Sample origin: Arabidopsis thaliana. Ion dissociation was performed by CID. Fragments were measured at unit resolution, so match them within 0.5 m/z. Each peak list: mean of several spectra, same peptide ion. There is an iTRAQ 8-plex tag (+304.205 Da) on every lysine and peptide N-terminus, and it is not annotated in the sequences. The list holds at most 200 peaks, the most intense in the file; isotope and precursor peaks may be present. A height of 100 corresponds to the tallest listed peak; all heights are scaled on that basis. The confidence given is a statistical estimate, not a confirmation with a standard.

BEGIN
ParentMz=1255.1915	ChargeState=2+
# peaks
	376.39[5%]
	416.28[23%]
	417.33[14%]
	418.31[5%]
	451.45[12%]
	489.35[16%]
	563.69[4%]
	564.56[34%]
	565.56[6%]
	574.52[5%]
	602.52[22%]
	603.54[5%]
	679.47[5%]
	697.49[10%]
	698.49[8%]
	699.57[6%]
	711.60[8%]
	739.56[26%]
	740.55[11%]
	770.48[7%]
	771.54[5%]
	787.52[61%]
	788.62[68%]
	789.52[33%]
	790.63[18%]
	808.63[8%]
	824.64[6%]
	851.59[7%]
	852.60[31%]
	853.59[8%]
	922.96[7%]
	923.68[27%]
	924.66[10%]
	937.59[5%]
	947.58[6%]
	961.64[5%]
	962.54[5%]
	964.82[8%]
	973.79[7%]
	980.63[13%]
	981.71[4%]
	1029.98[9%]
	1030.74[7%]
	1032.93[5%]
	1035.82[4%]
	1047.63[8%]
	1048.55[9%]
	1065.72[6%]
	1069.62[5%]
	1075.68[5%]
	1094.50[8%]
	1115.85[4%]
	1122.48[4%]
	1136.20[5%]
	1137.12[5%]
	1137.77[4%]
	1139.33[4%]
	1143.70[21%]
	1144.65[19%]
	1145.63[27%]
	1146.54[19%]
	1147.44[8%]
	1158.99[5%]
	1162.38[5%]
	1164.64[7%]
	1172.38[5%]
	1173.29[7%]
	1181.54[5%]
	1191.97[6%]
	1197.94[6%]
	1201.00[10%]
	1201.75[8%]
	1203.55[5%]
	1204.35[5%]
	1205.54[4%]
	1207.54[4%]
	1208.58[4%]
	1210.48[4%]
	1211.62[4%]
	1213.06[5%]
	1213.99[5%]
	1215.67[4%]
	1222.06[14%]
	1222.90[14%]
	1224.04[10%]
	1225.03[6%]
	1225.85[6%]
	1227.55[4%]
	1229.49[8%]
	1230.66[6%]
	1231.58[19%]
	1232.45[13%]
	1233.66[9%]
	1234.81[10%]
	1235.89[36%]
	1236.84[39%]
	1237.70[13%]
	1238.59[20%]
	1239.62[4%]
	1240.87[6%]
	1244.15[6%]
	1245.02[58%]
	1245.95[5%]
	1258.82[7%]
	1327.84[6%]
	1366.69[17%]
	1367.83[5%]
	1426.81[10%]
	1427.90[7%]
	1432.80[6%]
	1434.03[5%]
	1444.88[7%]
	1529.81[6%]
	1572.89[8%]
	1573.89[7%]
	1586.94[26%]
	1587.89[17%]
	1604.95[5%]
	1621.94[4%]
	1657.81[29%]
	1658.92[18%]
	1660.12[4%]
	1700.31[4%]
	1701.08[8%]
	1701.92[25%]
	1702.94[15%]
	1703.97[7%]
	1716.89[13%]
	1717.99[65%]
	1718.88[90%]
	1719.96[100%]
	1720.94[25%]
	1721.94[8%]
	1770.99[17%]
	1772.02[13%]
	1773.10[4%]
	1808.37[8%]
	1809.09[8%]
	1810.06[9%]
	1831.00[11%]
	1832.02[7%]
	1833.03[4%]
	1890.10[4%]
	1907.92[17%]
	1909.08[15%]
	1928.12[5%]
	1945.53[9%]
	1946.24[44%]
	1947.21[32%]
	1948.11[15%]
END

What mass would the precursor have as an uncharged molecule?
2508.368 Da; that is (m/z − 1.00728) times 2.

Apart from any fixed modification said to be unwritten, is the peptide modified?
No reportable modification.

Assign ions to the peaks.
451.45 y1 +K; 564.56 y2 +L; 679.47 y3 +D; 808.63 y4 +E; 937.59 y5 +E; 1065.72 y6 +Q; 1164.64 y7 +V; 1366.69 y9 +DS; 1529.81 y10 +Y; 1586.94 y11 +G; 1657.81 y12 +A; 1770.99 y13 +L; 1907.92 y14 +H; 376.39 b1 +A; 489.35 b2 +L; 602.52 b3 +L; 739.56 b4 +H; 852.60 b5 +L; 923.68 b6 +A; 980.63 b7 +G; 1143.70 b8 +Y; 1258.82 b9 +D; 1444.88 b11 +SV; 1572.89 b12 +Q; 1701.92 b13 +E; 1831.00 b14 +E; 1946.24 b15 +D; 1047.63 y6-18; 1048.55 y6-17; 1234.81 y8-17; 1890.10 y14-18; 1240.87 b9-18; 1327.84 b10-18; 1426.81 b11-18; 1928.12 b15-18; 574.52 a3; 711.60 a4; 824.64 a5; 565.56 y2 13C; 603.54 b3 13C; 740.55 b4 13C; 853.59 b5 13C; 924.66 b6 13C; 981.71 b7 13C; 1144.65 b8 13C; 1367.83 y9 13C; 1427.90 b11-18 13C; 1573.89 b12 13C; 1587.89 y11 13C; 1658.92 y12 13C; 1702.94 b13 13C; 1772.02 y13 13C; 1832.02 b14 13C; 1909.08 y14 13C; 1947.21 b15 13C

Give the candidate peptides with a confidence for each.
ALLHLAGYDSVQEEDLK (confidence 99%)

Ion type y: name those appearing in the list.
y1, y2, y3, y4, y5, y6, y7, y9, y10, y11, y12, y13 and y14.

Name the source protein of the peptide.
Transketolase-1, chloroplastic (TKL-1, Q8RWV0), residues 150 to 166.